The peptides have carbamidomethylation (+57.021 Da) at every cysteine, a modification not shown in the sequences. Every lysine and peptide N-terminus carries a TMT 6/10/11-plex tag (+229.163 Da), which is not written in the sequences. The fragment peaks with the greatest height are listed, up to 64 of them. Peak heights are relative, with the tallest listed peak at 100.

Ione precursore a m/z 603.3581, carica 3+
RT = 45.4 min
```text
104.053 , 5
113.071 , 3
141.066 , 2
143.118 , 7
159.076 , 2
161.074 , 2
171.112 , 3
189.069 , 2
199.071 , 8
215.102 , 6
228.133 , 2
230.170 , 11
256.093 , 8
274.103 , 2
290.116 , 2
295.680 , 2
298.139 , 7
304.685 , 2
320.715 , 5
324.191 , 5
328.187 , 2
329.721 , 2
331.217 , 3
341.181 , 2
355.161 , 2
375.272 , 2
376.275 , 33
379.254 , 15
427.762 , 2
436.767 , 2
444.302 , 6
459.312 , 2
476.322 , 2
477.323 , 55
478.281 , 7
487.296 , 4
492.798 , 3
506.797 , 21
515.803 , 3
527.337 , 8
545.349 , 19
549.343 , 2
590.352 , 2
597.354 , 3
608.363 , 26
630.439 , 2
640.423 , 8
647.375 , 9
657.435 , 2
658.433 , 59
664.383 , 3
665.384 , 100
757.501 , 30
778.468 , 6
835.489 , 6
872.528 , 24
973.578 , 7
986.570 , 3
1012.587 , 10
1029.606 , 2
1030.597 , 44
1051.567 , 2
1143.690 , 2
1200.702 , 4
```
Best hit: TLTIVDTGIGMTK (50%) or TLTLVDTGIGMTK (50%)
I/L variants: identical fragment masses.
Measured neutral mass: 1807.052 Da
Labelled peaks for the leading candidate:
ion	m/z
y(4)	665.384
b(4)	658.433
y(2)	477.323
b(8)	1030.597
y(1)	376.275
b(5)	757.501
y(3)	608.363
b(6)	872.528
b(3)	545.349
tag ion	230.170
b(8)-H2O	1012.587
y(4)-H2O	647.375
b(3)-H2O	527.337
internal-DTG-H2O	256.093
b(4)-H2O	640.423
internal-GI-CO	143.118
b(7)	973.578
y(6)	835.489
b(2)	444.302
internal-VD	215.102
y(5)	778.468
Imm-M	104.053
y(4)-H2O 2+	324.191
b(10)	1200.702
prec-H2O 3+	597.354
internal-GI	171.112
b(1)	331.217
a(4)	630.439
internal-GIG	228.133
y(2)-H2O	459.312
internal-IVD	328.187
y(8)	1051.567
y(3)-H2O	590.352
internal-GM-CO	161.074
internal-DTG	274.103
b(9)	1143.690
internal-TG	159.076
internal-GMT	290.116
internal-TG-H2O	141.066
internal-GM	189.069
y(3)-H2O 2+	295.680
y(3) 2+	304.685

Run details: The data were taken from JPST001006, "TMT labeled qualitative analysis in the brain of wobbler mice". The sample under study is from Mus musculus. Sample details: material: brain; tmt mix: wobbler and wild type; fraction: 5. Proteolysis: trypsin. Data were collected on Q Exactive.